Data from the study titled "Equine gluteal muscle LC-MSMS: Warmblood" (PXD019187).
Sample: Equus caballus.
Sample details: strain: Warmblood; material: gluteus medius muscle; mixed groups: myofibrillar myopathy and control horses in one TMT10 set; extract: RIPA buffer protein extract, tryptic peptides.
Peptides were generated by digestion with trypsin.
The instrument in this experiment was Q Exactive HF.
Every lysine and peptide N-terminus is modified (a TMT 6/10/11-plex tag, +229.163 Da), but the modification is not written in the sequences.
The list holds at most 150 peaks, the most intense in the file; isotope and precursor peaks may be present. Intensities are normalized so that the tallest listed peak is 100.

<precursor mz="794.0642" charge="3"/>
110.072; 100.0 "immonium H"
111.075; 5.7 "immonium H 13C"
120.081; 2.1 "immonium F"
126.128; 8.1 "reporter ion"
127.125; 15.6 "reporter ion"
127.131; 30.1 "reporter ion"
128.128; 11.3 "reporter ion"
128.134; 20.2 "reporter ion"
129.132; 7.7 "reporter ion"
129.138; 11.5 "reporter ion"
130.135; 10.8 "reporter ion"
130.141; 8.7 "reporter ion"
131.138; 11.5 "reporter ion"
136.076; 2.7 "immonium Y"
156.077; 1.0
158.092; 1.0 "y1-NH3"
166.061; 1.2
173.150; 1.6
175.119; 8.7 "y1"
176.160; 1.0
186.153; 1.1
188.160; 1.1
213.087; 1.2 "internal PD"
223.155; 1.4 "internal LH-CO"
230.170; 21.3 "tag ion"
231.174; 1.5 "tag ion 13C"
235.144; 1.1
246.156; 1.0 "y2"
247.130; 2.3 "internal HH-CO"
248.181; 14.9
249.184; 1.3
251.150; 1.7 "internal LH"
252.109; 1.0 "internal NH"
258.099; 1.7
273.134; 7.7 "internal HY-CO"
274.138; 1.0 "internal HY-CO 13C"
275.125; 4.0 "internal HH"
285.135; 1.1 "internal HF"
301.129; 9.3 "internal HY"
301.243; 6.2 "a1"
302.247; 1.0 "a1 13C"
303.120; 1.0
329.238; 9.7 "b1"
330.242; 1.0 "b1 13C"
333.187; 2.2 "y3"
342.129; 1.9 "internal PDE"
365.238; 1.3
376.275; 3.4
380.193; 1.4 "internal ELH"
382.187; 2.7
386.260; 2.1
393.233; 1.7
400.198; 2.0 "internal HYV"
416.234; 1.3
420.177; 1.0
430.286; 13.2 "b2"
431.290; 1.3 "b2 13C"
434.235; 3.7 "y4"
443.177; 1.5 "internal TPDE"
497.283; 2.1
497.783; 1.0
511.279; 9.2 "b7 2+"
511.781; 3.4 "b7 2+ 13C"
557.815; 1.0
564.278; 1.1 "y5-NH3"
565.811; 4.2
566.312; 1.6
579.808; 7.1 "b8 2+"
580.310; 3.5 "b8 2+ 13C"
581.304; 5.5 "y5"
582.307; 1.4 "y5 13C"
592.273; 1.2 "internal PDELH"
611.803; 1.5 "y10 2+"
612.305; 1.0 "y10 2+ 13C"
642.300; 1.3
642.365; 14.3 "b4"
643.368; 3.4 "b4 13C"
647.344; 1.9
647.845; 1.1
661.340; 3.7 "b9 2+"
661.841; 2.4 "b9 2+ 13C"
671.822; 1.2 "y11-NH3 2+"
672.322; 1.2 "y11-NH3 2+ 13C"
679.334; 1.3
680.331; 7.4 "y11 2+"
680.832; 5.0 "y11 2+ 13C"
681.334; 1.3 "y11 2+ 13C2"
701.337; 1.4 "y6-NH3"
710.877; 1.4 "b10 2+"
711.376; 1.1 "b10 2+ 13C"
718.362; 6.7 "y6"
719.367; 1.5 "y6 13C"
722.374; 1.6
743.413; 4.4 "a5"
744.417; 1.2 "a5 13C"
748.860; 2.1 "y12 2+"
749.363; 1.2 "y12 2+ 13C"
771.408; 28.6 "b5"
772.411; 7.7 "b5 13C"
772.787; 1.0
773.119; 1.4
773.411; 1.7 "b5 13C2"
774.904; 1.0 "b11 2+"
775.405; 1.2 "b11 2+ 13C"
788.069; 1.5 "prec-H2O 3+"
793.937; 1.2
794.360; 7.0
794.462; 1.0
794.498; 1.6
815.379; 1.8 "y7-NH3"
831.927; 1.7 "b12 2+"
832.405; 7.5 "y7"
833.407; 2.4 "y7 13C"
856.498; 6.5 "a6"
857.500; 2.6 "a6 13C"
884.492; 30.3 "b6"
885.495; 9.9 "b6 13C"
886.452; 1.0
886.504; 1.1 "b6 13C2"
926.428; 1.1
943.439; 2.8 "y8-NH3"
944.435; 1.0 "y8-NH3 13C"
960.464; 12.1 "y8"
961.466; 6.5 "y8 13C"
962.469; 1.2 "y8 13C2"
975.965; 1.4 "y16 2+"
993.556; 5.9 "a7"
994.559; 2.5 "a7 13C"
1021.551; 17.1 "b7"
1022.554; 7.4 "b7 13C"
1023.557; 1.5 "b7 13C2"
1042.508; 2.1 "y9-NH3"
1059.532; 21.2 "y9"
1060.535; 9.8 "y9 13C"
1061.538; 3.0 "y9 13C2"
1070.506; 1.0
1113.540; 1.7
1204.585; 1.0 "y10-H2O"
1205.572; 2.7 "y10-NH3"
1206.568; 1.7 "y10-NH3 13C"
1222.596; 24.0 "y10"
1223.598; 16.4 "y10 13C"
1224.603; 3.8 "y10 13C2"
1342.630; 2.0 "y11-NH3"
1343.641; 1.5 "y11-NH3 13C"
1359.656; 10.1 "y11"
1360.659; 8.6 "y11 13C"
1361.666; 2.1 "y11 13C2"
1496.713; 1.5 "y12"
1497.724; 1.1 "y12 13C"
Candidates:
1. VTPDELHHYVQNHFTSAR (99%)
Modifications: only the fixed ones
Chemical formula: C103[13C]4H159N30[15N]O31
Mass error: -9.0 ppm
Share of listed intensity explained: 91%
Bond coverage: 16 of 17
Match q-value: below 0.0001
Measured neutral mass: 2379.171 Da
Residues the ladder does not order: P3-D4